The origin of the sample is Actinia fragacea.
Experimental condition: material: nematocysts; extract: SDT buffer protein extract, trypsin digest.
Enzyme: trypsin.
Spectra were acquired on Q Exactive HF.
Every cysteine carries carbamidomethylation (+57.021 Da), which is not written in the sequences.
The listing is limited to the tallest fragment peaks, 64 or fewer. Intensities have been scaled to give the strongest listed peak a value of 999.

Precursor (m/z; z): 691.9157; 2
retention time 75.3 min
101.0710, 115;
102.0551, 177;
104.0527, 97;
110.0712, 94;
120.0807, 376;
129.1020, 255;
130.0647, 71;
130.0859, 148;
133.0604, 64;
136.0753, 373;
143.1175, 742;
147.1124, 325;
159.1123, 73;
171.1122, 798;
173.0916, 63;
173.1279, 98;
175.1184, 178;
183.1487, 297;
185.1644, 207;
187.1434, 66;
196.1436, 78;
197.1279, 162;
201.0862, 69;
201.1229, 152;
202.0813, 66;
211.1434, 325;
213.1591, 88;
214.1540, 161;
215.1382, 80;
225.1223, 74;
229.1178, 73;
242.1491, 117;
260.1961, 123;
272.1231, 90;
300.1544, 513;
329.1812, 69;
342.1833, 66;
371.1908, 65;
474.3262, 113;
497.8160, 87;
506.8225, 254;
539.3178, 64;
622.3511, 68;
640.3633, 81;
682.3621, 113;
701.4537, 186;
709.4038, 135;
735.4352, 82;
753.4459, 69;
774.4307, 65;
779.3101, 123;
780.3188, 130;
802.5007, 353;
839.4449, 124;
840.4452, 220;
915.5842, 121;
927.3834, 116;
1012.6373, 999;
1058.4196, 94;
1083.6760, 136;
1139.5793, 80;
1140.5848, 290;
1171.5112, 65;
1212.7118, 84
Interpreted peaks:
y1: 147.1124
y2: 260.1961
y4: 474.3262
y7: 701.4537
y8: 802.5007
y9: 915.5842
y10: 1012.6373
y10^2+: 506.8225
y11: 1083.6760
y12: 1212.7118
b2: 171.1122
b3: 300.1544
b4: 371.1908
y1-H2O: 129.1020
y1-NH3: 130.0859
y10-H2O^2+: 497.8160
a2: 143.1175
internal-EA-CO: 173.0916
internal-PL-CO: 183.1487
internal-LT-CO: 187.1434
internal-LT-H2O: 197.1279
internal-EA: 201.0862
internal-PL: 211.1434
internal-LT: 215.1382
internal-LTGG: 329.1812
internal-PLTGGI: 539.3178
E immonium: 102.0551
Match: GIEAPLTGGITLLK - near certain
Chemical formula: C63H111N15O19
Mass error: -0.9 ppm
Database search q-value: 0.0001
From protein: Uncharacterized protein LOC116300887 (LOC116300887, A0A6P8IGA9)
Residues: 143-156
Residues the ladder does not order: G1-I2, G8-I10, T11-L12